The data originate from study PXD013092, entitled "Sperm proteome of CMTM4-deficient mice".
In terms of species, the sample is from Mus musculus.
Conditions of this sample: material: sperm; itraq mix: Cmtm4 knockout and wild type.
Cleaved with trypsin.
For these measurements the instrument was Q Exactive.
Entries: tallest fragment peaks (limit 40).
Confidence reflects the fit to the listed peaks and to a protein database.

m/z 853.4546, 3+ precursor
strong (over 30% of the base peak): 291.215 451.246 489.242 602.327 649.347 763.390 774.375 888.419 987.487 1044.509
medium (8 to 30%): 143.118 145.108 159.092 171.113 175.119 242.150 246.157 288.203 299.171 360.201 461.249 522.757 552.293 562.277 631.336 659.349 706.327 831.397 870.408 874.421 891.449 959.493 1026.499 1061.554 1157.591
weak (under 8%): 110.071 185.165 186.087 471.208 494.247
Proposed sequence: [+144.1021]-TNELGDGGVGLVLQGLQNPTC[+57.0215]K[+144.1021]
Match probability: 0.99
Elemental formula: C103[13C]6H184N30[15N]2O36S; Calculated mass: 2557.3414 Da; Bond coverage: 18 of 21; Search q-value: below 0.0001; Neutral mass: 2557.342 Da; Residues the ladder does not order: V12-Q14, G15-L16
Peak assignments: 143.118 (LG-CO internal), 145.108 (intact tag), 171.113 (LG internal), 186.087 (QG internal), 242.150 (LQ internal), 246.157 (b1), 291.215 (y1), 299.171 (LQG internal), 360.201 (b2), 451.246 (y2), 461.249 (a3), 489.242 (b3), 552.293 (y3), 602.327 (b4), 631.336 (y4-H2O), 649.347 (y4), 659.349 (b5), 763.390 (y5), 774.375 (b6), 831.397 (b7), 870.408 (b8-H2O), 874.421 (y6-NH3), 888.419 (b8), 891.449 (y6), 959.493 (a9), 987.487 (b9), 1026.499 (b10-H2O), 1044.509 (b10), 1061.554 (y8), 1157.591 (b11)